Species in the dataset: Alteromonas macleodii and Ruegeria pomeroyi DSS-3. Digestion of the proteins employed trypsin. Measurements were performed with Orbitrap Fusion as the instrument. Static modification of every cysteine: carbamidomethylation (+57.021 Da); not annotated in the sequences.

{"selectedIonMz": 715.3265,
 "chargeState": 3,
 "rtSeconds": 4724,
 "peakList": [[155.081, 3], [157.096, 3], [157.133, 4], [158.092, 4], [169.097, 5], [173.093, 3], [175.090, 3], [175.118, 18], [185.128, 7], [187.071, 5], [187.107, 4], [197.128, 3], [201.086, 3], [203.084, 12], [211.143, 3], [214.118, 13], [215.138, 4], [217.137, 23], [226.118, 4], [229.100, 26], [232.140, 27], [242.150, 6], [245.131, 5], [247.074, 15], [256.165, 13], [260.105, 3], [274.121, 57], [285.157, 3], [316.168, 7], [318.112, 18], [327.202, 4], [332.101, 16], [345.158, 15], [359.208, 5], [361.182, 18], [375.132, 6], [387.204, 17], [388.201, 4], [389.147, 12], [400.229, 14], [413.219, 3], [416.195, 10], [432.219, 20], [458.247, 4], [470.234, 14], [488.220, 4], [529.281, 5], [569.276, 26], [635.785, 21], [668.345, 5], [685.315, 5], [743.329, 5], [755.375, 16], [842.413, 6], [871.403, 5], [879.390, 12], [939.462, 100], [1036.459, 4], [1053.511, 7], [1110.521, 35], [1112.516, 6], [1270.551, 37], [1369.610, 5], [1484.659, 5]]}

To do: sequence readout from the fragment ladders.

At charge 3+, a precursor m/z of 715.3265 gives a neutral mass of 2142.958 Da.

y ladder from the C-terminus, baseline water + proton = 19.018:
y1 175.118: +156.100 = R
y2 232.140: +57.022 = G
y3 361.182: +129.042 = E
y4 432.219: +71.037 = A
y5 569.276: +137.057 = H
y6 668.345: +99.069 = V
y7 755.375: +87.030 = S
y8 842.413: +87.038 = S
y9 939.462: +97.049 = P
y10 1053.511: +114.049 = N
y11 1110.521: +57.010 = G
y12 1270.551: +160.030 = C(+57.02)
y13 1369.610: +99.059 = V
Gap from the last y ion to MH+: 774.35 = residues not identified by this step

b series read N-terminus first; origin at a proton (1.007):
b? 274.121: +273.114 = a gap that could be C(+57.02) + L/I, or S + W
b? 387.204: +113.083 = L/I
b? 458.247: +71.043 = A
b? 529.281: +71.034 = A

Joining the ladders at b 529.281 and y 1369.610: 246.08 = a gap that could be D + M

From these steps alone: {273.114}LAA{246.08}VCGNPSSVHAEGR. Each L may be isoleucine.

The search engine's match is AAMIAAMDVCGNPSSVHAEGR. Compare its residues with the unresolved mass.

The gap of 273.114 is AAM, calculated 273.115.
The gap of 246.08 is MD, calculated 246.067.
Calculated mass 2142.961 Da; observed 2142.958 Da.

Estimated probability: 99%
Peak annotations:
157.133	int IA-CO
158.092	y1-NH3
169.097	int SV-H2O
173.093	int AE-CO
175.090	int AM-CO
175.118	y1
185.128	int IA
187.071	int EG
187.107	int SV
201.086	int AE
203.084	int AM
217.137	int MI-CO
232.140	y2
245.131	int MI
247.074	int MD
256.165	int IAA
260.105	int VC
274.121	b3
316.168	int AMI
318.112	int AMD
332.101	int CGN
359.208	a4
361.182	y3
375.132	int DVC
387.204	b4
389.147	int AAMD
432.219	y4
458.247	b5
470.234	y9^2
529.281	b6
569.276	y5
635.785	y12^2
668.345	y6
685.315	y13^2
755.375	y7
842.413	y8
879.390	y17^2
939.462	y9
1053.511	y10
1110.521	y11
1270.551	y12
1369.610	y13
1484.659	y14